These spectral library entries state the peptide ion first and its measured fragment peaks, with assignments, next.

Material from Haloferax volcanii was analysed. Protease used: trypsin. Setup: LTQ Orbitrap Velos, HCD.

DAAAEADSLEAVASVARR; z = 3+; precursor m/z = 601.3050
peak 102.055 / 6 <E immonium>;
peak 112.087 / 3 <R-NH3 immonium>;
peak 115.086 / 12 <int. AA-CO>;
peak 141.066 / 8;
peak 143.081 / 13 <int. AA>;
peak 155.082 / 4;
peak 159.076 / 82 <a2>;
peak 173.092 / 12 <int. AE-CO>;
peak 173.128 / 7 <int. SL-CO>;
peak 175.119 / 22 <y1>;
peak 183.077 / 3 <int. AE-H2O>;
peak 187.071 / 100 <b2>;
peak 201.087 / 17 <int. AE>;
peak 201.122 / 4 <int. SL>;
peak 213.087 / 7;
peak 256.093 / 4 <int. ADS-H2O>;
peak 258.108 / 48 <b3>;
peak 272.125 / 7 <int. AAE>;
peak 274.104 / 6 <int. ADS>;
peak 298.103 / 5 <int. EAD-H2O>;
peak 298.139 / 4;
peak 316.112 / 4 <int. EAD>;
peak 329.147 / 8 <b4>;
peak 367.124 / 3;
peak 369.177 / 3;
peak 379.736 / 3 <y7^2>;
peak 385.136 / 6;
peak 387.152 / 4 <int. AEAD>;
peak 401.202 / 3 <int. SLEA>;
peak 403.144 / 3 <int. EADS>;
peak 415.254 / 17 <y8^2>;
peak 479.775 / 10 <y9^2>;
peak 480.209 / 3;
peak 498.218 / 3;
peak 503.291 / 3;
peak 516.229 / 4;
peak 536.316 / 7 <y10^2>;
peak 570.829 / 3 <y11-H2O^2>;
peak 571.329 / 8 <y5-NH3>;
peak 579.833 / 51 <y11^2>;
peak 588.357 / 4 <y5>;
peak 628.836 / 3 <y12-NH3^2>;
peak 637.346 / 23 <y12^2>;
peak 642.369 / 18 <y6-NH3>;
peak 655.388 / 3;
peak 659.394 / 12 <y6>;
peak 663.864 / 3 <y13-H2O^2>;
peak 664.359 / 4;
peak 672.865 / 47 <y13^2>;
peak 728.381 / 11 <y14-H2O^2>;
peak 737.386 / 38 <y14^2>;
peak 741.436 / 10 <y7-NH3>;
peak 758.467 / 6 <y7>;
peak 772.905 / 41 <y15^2>;
peak 802.447 / 3;
peak 808.423 / 23 <y16^2>;
peak 812.473 / 17 <y8-NH3>;
peak 829.499 / 10 <y8>;
peak 898.521 / 3;
peak 941.516 / 14 <y9-NH3>;
peak 958.544 / 8 <y9>;
peak 1054.609 / 4 <y10-NH3>;
peak 1071.630 / 4 <y10>;
peak 1141.634 / 5 <y11-NH3>
Assignment confidence: very high

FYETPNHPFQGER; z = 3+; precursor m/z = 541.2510
peak 102.055 / 3 <E immonium>;
peak 103.054 / 3;
peak 110.071 / 35 <H immonium>;
peak 120.081 / 100 <F immonium>;
peak 129.102 / 3;
peak 130.087 / 2;
peak 136.076 / 69 <Y immonium>;
peak 140.071 / 6;
peak 147.113 / 4;
peak 158.092 / 4 <y1-NH3>;
peak 171.113 / 3 <int. TP-CO>;
peak 175.119 / 14 <y1>;
peak 185.092 / 3;
peak 185.165 / 3;
peak 195.076 / 4;
peak 199.108 / 3 <int. TP>;
peak 212.103 / 7 <int. PN>;
peak 213.087 / 7;
peak 229.128 / 2;
peak 235.082 / 3;
peak 235.119 / 5 <int. HP>;
peak 245.128 / 2 <y4^2>;
peak 248.161 / 3;
peak 252.110 / 3 <int. NH>;
peak 253.627 / 18;
peak 265.118 / 9 <int. YE-CO>;
peak 283.144 / 31 <a2>;
peak 293.113 / 7 <int. YE>;
peak 294.168 / 9;
peak 296.172 / 3;
peak 305.182 / 6;
peak 311.138 / 4 <b2>;
peak 321.169 / 3;
peak 332.134 / 4;
peak 339.203 / 3;
peak 349.161 / 7 <int. PNH>;
peak 361.185 / 4 <y3>;
peak 367.183 / 4 <y6^2>;
peak 373.188 / 4 <int. PFQ>;
peak 376.221 / 4;
peak 396.194 / 3;
peak 422.210 / 3;
peak 426.710 / 4 <y7-H2O^2>;
peak 430.704 / 4;
peak 433.242 / 18;
peak 435.713 / 5 <y7^2>;
peak 489.242 / 4 <y4>;
peak 498.217 / 2;
peak 506.248 / 15;
peak 532.750 / 4 <y9-NH3^2>;
peak 533.245 / 4;
peak 546.326 / 12;
peak 636.311 / 8 <y5>;
peak 645.395 / 11;
peak 716.335 / 5 <y6-NH3>;
peak 733.363 / 86 <y6>;
peak 791.381 / 12;
peak 860.403 / 6;
peak 870.423 / 13 <y7>;
peak 878.414 / 8;
peak 949.485 / 5;
peak 977.484 / 2;
peak 984.469 / 6 <y8>;
peak 1081.517 / 12 <y9>
Assignment confidence: very high

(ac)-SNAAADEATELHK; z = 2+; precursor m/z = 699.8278
peak 102.054 / 7 <a1>;
peak 110.071 / 39 <H immonium>;
peak 112.039 / 32;
peak 115.087 / 8;
peak 120.080 / 8;
peak 129.102 / 8 <y1-H2O>;
peak 130.049 / 8 <b1>;
peak 130.086 / 7 <y1-NH3>;
peak 156.075 / 6;
peak 158.092 / 19 <int. NA-CO>;
peak 175.118 / 22;
peak 184.069 / 10;
peak 186.086 / 7 <int. NA>;
peak 197.128 / 8;
peak 226.081 / 100 <b2-H2O>;
peak 232.141 / 10;
peak 244.092 / 68 <b2>;
peak 251.151 / 8 <int. LH>;
peak 262.151 / 9;
peak 266.159 / 26 <y2-H2O>;
peak 270.106 / 9;
peak 273.632 / 9;
peak 284.171 / 45 <y2>;
peak 287.133 / 21 <a3>;
peak 298.102 / 13 <b3-NH3>;
peak 315.129 / 71 <b3>;
peak 316.105 / 9;
peak 386.164 / 12 <b4>;
peak 397.253 / 15 <y3>;
peak 444.294 / 23;
peak 526.300 / 6 <y4>;
peak 528.190 / 7;
peak 600.346 / 9;
peak 619.269 / 7;
peak 677.339 / 9;
peak 827.424 / 11 <y7>;
peak 942.460 / 17 <y8>;
peak 1013.480 / 19 <y9>;
peak 1027.428 / 7;
peak 1084.517 / 12 <y10>;
peak 1155.557 / 7 <y11>
Assignment confidence: very high

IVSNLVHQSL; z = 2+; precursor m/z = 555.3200
peak 110.071 / 43 <H immonium>;
peak 132.102 / 4 <y1>;
peak 148.643 / 3;
peak 155.093 / 13;
peak 157.060 / 3;
peak 185.165 / 100 <a2>;
peak 187.108 / 3 <int. VS>;
peak 200.140 / 3;
peak 202.082 / 29 <int. SN>;
peak 209.138 / 4 <int. VH-CO>;
peak 213.160 / 21 <b2>;
peak 237.135 / 15 <int. VH>;
peak 248.116 / 4;
peak 249.097 / 7;
peak 266.125 / 41 <int. HQ>;
peak 273.642 / 3;
peak 301.151 / 4 <int. VSN>;
peak 305.135 / 4;
peak 315.166 / 33 <int. SNL>;
peak 329.181 / 10 <y3-H2O>;
peak 335.147 / 3 <int. HQS-H2O>;
peak 347.193 / 8 <y3>;
peak 350.216 / 4 <int. LVH>;
peak 353.157 / 6 <int. HQS>;
peak 365.193 / 7 <int. VHQ>;
peak 369.212 / 4;
peak 380.743 / 3;
peak 386.238 / 9 <a4>;
peak 414.234 / 16 <b4>;
peak 449.214 / 11;
peak 452.221 / 4;
peak 464.250 / 3;
peak 466.242 / 4 <y4-H2O>;
peak 467.226 / 5 <y4-NH3>;
peak 478.266 / 3;
peak 484.252 / 45 <y4>;
peak 523.300 / 8;
peak 534.263 / 3;
peak 551.293 / 21;
peak 568.318 / 8;
peak 578.777 / 4;
peak 583.320 / 8 <y5>;
peak 650.367 / 4;
peak 651.368 / 4;
peak 662.322 / 7;
peak 679.351 / 15;
peak 760.008 / 3;
peak 811.371 / 3;
peak 880.448 / 6 <y8-NH3>;
peak 897.494 / 8;
peak 996.558 / 3 <y9>
Assignment confidence: very high

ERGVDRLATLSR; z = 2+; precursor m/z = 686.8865
peak 110.071 / 6;
peak 112.087 / 4 <R-NH3 immonium>;
peak 115.087 / 5;
peak 157.108 / 4 <y1-H2O>;
peak 158.092 / 5 <y1-NH3>;
peak 175.119 / 20 <y1>;
peak 235.120 / 3;
peak 245.125 / 3 <y2-NH3>;
peak 269.124 / 8 <b2-NH3>;
peak 286.150 / 4 <b2>;
peak 326.145 / 3 <b3-NH3>;
peak 343.170 / 3 <b3>;
peak 357.191 / 3 <b6^2>;
peak 394.178 / 3;
peak 408.757 / 3 <y7^2>;
peak 459.267 / 5;
peak 485.283 / 3;
peak 539.265 / 3 <b5-H2O>;
peak 544.314 / 3 <y10^2>;
peak 547.314 / 5 <y5>;
peak 555.248 / 4;
peak 557.267 / 26 <b5>;
peak 587.316 / 4;
peak 592.351 / 4;
peak 592.842 / 4;
peak 599.831 / 9 <b11^2>;
peak 601.360 / 3;
peak 605.343 / 4;
peak 608.835 / 26;
peak 613.360 / 4 <y11-H2O^2>;
peak 613.853 / 9 <y11-NH3^2>;
peak 622.365 / 6 <y11^2>;
peak 639.841 / 5;
peak 640.359 / 3;
peak 647.864 / 8;
peak 648.363 / 10;
peak 655.863 / 4;
peak 656.869 / 31;
peak 658.313 / 5;
peak 660.414 / 11 <y6>;
peak 660.863 / 3;
peak 663.388 / 3;
peak 664.875 / 4;
peak 665.365 / 3;
peak 665.875 / 31;
peak 668.875 / 10;
peak 669.370 / 36;
peak 677.882 / 53 <parent-H2O^2>;
peak 678.375 / 100 <parent-NH3^2>;
peak 774.484 / 3;
peak 799.482 / 6 <y7-NH3>;
peak 816.507 / 11 <y7>;
peak 862.448 / 3;
peak 880.458 / 4 <b8-NH3>;
peak 896.504 / 4;
peak 914.511 / 5 <y8-NH3>;
peak 963.504 / 3;
peak 981.520 / 4 <b9-NH3>;
peak 1066.639 / 3;
peak 1070.595 / 6 <y10-NH3>;
peak 1087.620 / 3 <y10>;
peak 1094.601 / 3 <b10-NH3>;
peak 1180.663 / 3;
peak 1216.659 / 3
Assignment confidence: very high